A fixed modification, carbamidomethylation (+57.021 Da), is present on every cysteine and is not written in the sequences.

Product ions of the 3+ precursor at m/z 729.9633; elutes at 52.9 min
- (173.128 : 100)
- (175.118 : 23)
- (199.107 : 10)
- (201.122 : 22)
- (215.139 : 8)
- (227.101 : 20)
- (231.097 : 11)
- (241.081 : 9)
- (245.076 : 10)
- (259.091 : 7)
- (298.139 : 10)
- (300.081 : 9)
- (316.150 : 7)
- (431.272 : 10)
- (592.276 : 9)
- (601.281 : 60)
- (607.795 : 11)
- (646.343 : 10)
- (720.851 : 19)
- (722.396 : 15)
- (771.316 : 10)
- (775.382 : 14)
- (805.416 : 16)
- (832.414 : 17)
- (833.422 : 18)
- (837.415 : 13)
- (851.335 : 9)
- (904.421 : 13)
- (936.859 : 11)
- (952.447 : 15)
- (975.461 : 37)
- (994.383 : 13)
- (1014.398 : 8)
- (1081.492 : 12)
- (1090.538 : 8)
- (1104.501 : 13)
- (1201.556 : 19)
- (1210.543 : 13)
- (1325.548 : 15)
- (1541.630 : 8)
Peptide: SLDSDESEDEEDDYQQKR
Assignment confidence: 99%
Mods: none
Molecular formula: C86H130N24O43
Calculated monoisotopic mass: 2186.8724 Da
Mass error: -2.0 ppm
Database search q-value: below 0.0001
From protein: PDGFA associated protein 1 (PDAP1, F7BKG0)
Position in protein: 67-84
Measured neutral mass: 2186.868 Da
Residues the ladder does not order: S1-L2, S4-E6, S7-E8, Y14-Q15, Q16-K17
Peak annotations: a(2) (173.128); y(1) (175.118); b(2) (201.122); y(10) (1325.548); y(7) (952.447); y(5) (722.396); y(6) (837.415); y(16)^2+ (994.383); y(9) (1210.543); y(8) (1081.492); int EE-28 (231.097); y(15)^2+ (936.859); y(12)^2+ (771.316); int DE (245.076); y(3) (431.272); b(3)-18 (298.139); int EE-18 (241.081); y(12) (1541.630); b(3) (316.150); int EE (259.091)

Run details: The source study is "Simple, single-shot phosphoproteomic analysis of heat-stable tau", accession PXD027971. The study's record names Macaca mulatta and Rattus norvegicus. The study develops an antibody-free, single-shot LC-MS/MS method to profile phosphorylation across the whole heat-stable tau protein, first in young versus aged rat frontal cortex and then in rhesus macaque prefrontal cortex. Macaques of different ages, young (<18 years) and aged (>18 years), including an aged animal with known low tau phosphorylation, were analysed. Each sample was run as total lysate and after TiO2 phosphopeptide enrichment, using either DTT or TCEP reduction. Experimental condition: material: dorsolateral prefrontal cortex; time: 19.5 years of age; age group: aged, low tau phosphorylation; extract: heat-stable fraction, total lysate (unenriched). Proteins were subjected to digestion with trypsin. Data acquired on Q Exactive.